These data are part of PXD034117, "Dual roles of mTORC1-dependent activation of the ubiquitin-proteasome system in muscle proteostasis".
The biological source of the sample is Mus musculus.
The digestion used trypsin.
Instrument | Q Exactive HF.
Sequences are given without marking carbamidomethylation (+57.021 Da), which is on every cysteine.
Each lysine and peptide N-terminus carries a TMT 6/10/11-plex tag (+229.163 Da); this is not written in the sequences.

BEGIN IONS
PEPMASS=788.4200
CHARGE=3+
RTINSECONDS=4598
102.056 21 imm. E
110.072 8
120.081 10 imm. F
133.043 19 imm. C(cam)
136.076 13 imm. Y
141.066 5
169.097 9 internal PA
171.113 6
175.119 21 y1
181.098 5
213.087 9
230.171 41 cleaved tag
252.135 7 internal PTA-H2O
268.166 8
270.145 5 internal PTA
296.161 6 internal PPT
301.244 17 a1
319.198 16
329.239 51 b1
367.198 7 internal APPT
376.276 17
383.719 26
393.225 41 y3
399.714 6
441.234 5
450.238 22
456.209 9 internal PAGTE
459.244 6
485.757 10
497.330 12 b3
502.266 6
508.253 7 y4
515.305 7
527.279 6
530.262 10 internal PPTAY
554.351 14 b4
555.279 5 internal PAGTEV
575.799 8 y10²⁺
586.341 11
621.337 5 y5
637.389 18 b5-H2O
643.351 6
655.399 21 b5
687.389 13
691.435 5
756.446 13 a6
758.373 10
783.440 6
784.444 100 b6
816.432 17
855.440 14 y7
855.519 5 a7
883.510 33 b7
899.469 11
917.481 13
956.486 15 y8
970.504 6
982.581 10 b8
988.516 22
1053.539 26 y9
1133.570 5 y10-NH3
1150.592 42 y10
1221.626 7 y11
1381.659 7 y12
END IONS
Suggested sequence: VPAGTEVVCAPPTAYIDFAR 99%
Mods: only the fixed ones
Elemental formula: C104[13C]4H168N25[15N]O31S
Error: +7.9 ppm
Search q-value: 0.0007
Organism: Mus musculus
Observed mass: 2362.238 Da
Stretches of unproven order: P2-A3, A14-Y15, F18-A19